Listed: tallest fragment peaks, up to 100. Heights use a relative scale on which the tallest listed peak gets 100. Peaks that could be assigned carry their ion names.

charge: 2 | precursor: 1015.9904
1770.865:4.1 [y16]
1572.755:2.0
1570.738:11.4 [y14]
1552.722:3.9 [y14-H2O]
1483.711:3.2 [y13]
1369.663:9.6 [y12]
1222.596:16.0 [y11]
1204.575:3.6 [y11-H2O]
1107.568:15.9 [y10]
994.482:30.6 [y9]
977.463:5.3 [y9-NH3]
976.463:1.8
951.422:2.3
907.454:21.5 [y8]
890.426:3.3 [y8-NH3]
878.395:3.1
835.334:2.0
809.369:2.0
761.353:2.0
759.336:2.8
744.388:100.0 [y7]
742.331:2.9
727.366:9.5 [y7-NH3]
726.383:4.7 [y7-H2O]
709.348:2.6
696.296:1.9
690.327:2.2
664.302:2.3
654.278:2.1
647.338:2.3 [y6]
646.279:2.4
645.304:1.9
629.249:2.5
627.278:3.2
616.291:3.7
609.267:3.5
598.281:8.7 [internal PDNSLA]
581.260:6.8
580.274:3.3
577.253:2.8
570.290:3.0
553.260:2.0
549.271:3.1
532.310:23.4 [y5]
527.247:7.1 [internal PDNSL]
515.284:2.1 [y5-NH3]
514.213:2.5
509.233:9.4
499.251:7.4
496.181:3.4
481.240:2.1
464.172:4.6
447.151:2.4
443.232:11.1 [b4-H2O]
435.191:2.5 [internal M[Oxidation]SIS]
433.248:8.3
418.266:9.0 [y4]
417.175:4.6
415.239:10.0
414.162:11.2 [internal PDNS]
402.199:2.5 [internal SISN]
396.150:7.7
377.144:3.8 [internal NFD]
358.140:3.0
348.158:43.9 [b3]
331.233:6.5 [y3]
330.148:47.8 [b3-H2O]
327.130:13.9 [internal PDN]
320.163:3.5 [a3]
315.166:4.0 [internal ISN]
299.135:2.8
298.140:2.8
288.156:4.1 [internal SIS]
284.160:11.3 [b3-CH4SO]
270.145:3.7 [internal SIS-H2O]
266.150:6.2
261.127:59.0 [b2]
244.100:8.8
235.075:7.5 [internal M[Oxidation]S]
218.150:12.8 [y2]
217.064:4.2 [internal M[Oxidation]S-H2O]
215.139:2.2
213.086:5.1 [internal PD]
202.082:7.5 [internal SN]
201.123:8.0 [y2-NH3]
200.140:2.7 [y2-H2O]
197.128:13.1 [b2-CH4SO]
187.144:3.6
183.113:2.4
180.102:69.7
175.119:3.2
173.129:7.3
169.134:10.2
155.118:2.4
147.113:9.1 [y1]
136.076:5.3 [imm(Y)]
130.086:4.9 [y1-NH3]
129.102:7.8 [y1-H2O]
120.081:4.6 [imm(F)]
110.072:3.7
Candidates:
1. LM[Oxidation]SISNFDLSYPDNSLAK | 99%
Modified residues: oxidation on M2
Precursor error: -0.2 ppm
Matched intensity: 70%
Precursor neutral mass: 2029.966 Da
Residues whose order the peaks leave open: L1-M2

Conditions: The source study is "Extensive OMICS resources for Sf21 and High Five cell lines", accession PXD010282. The study's record names Spodoptera frugiperda and Trichoplusia ni. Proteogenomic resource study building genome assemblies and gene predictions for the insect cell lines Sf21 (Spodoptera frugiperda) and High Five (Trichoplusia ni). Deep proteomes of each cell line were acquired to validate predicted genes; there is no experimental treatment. Sample conditions: strain: Sf21; material: cells; extract: tryptic peptides, high pH reversed-phase prefractionated; method: MaxQuant Andromeda peak list, HCD FTMS. Peptides were produced with trypsin as the protease. The peak lists were processed by MaxQuant, which moves fragments of known charge to their 1+ m/z.